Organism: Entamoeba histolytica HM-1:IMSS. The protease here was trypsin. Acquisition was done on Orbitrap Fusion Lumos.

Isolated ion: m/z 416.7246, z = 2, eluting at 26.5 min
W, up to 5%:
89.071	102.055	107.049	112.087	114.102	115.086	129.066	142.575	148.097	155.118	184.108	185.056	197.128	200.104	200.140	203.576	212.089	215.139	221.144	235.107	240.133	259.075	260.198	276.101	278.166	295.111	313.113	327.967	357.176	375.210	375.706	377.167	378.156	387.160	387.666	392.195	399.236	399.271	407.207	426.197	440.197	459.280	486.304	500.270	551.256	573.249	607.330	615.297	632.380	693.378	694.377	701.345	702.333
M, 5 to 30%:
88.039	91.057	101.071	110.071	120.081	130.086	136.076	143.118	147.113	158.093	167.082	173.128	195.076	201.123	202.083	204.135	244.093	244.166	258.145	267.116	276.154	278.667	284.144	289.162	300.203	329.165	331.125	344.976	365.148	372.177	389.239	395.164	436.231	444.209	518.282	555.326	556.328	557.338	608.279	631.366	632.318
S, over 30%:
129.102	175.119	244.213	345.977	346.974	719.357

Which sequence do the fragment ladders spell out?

Converting the precursor at m/z 416.7246 (2+) to neutral mass gives 831.435 Da.

y series, reading in from the C-terminus, initial value water plus a proton (19.018):
y1 147.113: +128.095 = K
y2 276.154: +129.041 = E
y3 389.239: +113.085 = L/I
y4 518.282: +129.043 = E
y6 719.357: +201.075 = a gap that could be N + S
Last y ion to MH+: 113.08 = L/I

Start at 1.007 (a proton) and follow the b series from the N-terminus:
b2 201.123: +200.116 = a gap that could be L/I + S, or T + V
b4 444.209: +243.086 = a gap that could be D + Q, or E + N, or G + W
Step from the final b ion to the whole peptide (MH+ - H2O): 370.22 = a gap that this step does not resolve

The complement of y 719.357 lies 87.03 from b 201.123: S
The complement of y 518.282 lies 114.04 from b 201.123: N

It matches ISNELEK, which is 831.434 Da by calculation. Note that the steps do not separate L from I.

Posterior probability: 99%
Ion assignments:
* 147.11 = y1
* 276.15 = y2
* 389.24 = y3
* 518.28 = y4
* 719.36 = y6
* 201.12 = b2
* 444.21 = b4
* 129.10 = y1-18
* 130.09 = y1-17
* 258.15 = y2-18
* 500.27 = y4-18
* 615.30 = y5-17
* 701.35 = y6-18
* 702.33 = y6-17
* 426.20 = b4-18
* 173.13 = a2
* 313.11 = int SNE-18
* 331.13 = int SNE
* 357.18 = int NEL
* 372.18 = int ELE
* 102.06 = Imm-E